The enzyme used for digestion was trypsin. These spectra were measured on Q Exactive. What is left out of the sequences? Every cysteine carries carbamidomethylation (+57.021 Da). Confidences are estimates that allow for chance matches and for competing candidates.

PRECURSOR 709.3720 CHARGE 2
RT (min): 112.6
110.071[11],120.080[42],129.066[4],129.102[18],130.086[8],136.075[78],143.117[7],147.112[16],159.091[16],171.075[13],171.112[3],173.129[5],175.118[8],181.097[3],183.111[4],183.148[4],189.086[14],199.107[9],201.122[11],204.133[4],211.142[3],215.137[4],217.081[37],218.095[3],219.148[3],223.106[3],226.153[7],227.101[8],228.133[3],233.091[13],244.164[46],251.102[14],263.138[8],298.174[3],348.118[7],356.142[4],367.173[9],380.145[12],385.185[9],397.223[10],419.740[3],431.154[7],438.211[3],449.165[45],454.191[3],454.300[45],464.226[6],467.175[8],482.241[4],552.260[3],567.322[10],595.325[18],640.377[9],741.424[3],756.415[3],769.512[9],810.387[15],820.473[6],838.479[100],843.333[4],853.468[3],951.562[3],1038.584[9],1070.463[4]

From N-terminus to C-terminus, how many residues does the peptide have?
Peptide length = 12 residues.

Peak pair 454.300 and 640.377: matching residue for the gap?
Subtraction gives 186.077, which matches the residue mass of tryptophan (W) (186.079).

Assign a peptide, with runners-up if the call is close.
TDYSIPTWPLPK 0.99

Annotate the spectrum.
y1-H2O+ 129.102, y1-NH3+ 130.086, Imm-Y 136.075, y1+ 147.112, Imm-W 159.091, int. PT-CO 171.112, int. SI-CO 173.129, int. PT-H2O 181.097, int. SI-H2O 183.111, int. IP-CO 183.148, a2+ 189.086, int. PT 199.107, int. SI 201.122, int. IP 211.142, b2+ 217.081, int. YS-CO 223.106, y2-H2O+ 226.153, int. YS-H2O 233.091, y2+ 244.164, int. YS 251.102, int. SIP 298.174, int. PTW-H2O 367.173, b3+ 380.145, int. PTW 385.185, int. WPL 397.223, y7++ 419.740, b4-H2O+ 449.165, y4+ 454.300, b4+ 467.175, int. PTWP 482.241, int. PTWPL 595.325, y5+ 640.377, y6+ 741.424, y7-H2O+ 820.473, y7+ 838.479, y8+ 951.562, y9+ 1038.584

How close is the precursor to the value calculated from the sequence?
Calculated m/z 709.3717 implies an error of +0.4 ppm.